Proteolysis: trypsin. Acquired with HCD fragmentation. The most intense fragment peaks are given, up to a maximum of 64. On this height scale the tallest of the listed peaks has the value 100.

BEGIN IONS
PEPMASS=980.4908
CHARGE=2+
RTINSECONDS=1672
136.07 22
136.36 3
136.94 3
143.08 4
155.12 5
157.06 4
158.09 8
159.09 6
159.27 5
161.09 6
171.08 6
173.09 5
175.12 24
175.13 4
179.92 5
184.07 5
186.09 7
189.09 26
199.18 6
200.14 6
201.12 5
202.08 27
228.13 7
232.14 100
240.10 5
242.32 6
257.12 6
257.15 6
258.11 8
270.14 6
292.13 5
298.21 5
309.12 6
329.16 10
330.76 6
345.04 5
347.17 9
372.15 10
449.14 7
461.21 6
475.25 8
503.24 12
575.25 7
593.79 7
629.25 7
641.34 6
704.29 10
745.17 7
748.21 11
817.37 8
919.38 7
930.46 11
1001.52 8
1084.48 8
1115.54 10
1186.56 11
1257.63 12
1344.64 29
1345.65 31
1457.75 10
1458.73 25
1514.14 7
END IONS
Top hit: STSNILSAANALIENNN(+0.98)GR
Confidence in the match: high
Modified residues: deamidation on N17
Theoretical neutral mass: 1958.9657 Da
Precursor mass error: +0.7 ppm
Neutral mass: 1958.967 Da
Annotated peaks:
143.08	internal AA
158.09	y1-17
161.09	a2
171.08	b2-18
175.12	y1
184.07	internal SN-18
186.09	internal AN
189.09	b2
200.14	internal NI-28
201.12	internal LS
202.08	internal SN
228.13	internal NI
232.14	y2
257.12	internal AAN
258.11	b3-18
298.21	internal ALI
329.16	y3-18
347.17	y3
372.15	b4-18
461.21	y4
475.25	a5
503.24	b5
575.25	y5
593.79	y11^2
704.29	y6
817.37	y7
930.46	y8
1115.54	y10
1186.56	y11
1257.63	y12
1344.64	y13
1345.65	y13 iso1
1457.75	y14